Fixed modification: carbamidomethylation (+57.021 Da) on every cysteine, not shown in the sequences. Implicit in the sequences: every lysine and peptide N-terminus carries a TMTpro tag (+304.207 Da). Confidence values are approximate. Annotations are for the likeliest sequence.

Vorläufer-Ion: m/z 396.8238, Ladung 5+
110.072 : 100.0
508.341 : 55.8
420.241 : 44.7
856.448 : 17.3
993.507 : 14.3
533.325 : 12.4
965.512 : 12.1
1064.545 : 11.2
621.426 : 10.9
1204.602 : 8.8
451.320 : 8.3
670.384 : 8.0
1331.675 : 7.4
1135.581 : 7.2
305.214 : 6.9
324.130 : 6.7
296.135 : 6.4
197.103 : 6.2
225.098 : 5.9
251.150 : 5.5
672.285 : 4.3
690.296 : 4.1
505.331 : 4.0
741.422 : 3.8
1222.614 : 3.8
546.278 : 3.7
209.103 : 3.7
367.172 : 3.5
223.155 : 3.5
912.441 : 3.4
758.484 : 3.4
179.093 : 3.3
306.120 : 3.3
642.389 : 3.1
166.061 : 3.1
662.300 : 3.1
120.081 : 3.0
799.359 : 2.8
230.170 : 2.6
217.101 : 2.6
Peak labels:
451.320 → y1 +K
508.341 → y2 +G
621.426 → y3 +I
758.484 → y4 +H
420.241 → b1 +D
533.325 → b2 +I
670.384 → b3 +H
741.422 → b4 +A
856.448 → b5 +D
993.507 → b6 +H
1064.545 → b7 +A
1135.581 → b8 +A
1222.614 → b9 +S
1204.602 → b9-H2O
505.331 → a2
642.389 → a3
965.512 → a6
197.103 → int. SH-CO
209.103 → int. HA
223.155 → int. IH-CO
225.098 → int. SH
251.150 → int. IH
296.135 → int. ASH
324.130 → int. HAD
367.172 → int. HAAS
110.072 → immonium H
305.214 → whole tag
Top candidate: DIHADHAASHIGK (0.99)
Formula: C74[13C]14H140N22[15N]4O25
Calculated mass: 1979.0834 Da
Mass error: -0.4 ppm
Matched intensity: 89%
Bond coverage: 12 of 12
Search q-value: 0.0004
Protein: NADH dehydrogenase (ubiquinone) complex I, assembly factor 6 (NDUFAF6, A0A9F5II42)
Position in protein: 237-249
Protein's organism: Python bivittatus
Observed mass: 1979.083 Da
Order not shown by the fragments: none

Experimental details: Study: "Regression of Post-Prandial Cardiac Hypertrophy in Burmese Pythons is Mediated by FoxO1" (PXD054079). Sample source (organism): Python bivittatus. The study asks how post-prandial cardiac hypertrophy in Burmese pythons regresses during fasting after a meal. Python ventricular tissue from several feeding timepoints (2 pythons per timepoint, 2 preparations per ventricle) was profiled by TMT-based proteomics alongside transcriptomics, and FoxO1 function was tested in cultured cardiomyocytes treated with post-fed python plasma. The sample: material: heart ventricle tissue; mixed: pooled feeding timepoints (TMT multiplex). Protease for the digest: trypsin. What were the spectra measured on? Q Exactive HF-X. Where isotope peaks gave a fragment's charge, it was converted to its singly charged m/z.